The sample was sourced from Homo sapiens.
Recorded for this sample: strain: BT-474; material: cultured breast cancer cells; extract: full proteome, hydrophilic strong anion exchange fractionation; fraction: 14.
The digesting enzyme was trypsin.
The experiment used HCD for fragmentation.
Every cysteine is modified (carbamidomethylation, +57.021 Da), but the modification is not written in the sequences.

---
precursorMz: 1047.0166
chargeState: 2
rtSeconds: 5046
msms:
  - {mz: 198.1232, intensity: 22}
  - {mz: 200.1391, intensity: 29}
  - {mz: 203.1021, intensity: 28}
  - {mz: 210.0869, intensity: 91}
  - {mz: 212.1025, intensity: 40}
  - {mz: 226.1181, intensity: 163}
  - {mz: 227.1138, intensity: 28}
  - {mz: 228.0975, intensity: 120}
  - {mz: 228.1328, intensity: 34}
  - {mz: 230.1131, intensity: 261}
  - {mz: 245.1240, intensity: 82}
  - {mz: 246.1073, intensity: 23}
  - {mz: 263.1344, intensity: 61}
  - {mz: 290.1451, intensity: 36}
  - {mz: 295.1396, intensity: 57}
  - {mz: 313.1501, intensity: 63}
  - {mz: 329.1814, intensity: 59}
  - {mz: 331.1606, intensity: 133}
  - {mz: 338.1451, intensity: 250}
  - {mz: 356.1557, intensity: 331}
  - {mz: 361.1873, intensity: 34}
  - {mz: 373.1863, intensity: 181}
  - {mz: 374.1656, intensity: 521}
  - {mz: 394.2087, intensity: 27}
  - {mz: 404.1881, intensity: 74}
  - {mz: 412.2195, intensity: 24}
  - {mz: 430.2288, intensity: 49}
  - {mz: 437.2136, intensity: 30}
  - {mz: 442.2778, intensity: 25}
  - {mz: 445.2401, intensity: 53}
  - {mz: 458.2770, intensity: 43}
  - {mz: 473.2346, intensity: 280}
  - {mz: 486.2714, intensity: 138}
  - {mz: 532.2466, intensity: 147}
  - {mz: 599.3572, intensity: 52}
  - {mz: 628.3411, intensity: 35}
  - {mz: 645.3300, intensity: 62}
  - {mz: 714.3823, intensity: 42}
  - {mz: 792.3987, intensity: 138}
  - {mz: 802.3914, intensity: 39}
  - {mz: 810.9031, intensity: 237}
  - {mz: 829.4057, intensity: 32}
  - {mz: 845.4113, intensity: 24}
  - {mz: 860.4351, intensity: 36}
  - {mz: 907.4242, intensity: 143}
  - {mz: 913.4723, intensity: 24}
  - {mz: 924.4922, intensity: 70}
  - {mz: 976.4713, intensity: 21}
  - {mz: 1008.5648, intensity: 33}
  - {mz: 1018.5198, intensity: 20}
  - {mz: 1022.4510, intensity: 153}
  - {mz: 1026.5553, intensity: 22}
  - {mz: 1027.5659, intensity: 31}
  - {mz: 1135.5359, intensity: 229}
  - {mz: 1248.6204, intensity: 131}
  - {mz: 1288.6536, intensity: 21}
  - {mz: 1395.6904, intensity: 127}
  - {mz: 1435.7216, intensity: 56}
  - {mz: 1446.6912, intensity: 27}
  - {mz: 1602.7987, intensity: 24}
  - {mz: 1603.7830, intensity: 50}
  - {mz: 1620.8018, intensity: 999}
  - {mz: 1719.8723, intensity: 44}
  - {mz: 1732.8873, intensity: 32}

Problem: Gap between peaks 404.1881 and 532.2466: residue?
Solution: Subtraction gives 128.0585, which matches the residue mass of glutamine (Q) (128.0586).

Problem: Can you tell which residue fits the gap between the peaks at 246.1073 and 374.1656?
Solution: The difference is 128.0583, which corresponds to glutamine (Q), residue mass 128.0586.

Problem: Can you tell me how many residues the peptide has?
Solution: Length: 17 residues.

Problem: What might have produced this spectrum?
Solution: {"[+43.0058]-TTQVPQFILDDFIQNDR": "almost certain, 99%"}

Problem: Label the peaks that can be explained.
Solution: 198.1232: PQ-CO internal, 200.1391: QV-CO internal, 212.1025: TQ-H2O internal, 226.1181: PQ internal, 228.0975: b2-H2O, 228.1328: QV internal, 230.1131: TQ internal, 246.1073: b2, 290.1451: y2, 329.1814: TQV internal, 356.1557: b3-H2O, 373.1863: PQF internal, 374.1656: b3, 404.1881: y3, 445.2401: a4, 473.2346: b4, 486.2714: PQFI internal, 532.2466: y4, 599.3572: PQFIL internal, 645.3300: y5, 714.3823: PQFILD internal, 792.3987: y6, 802.3914: y13-NH3++, 810.9031: y13++, 845.4113: b7, 860.4351: y14++, 907.4242: y7, 1022.4510: y8, 1135.5359: y9, 1248.6204: y10, 1395.6904: y11, 1602.7987: y13-H2O, 1603.7830: y13-NH3, 1620.8018: y13, 1719.8723: y14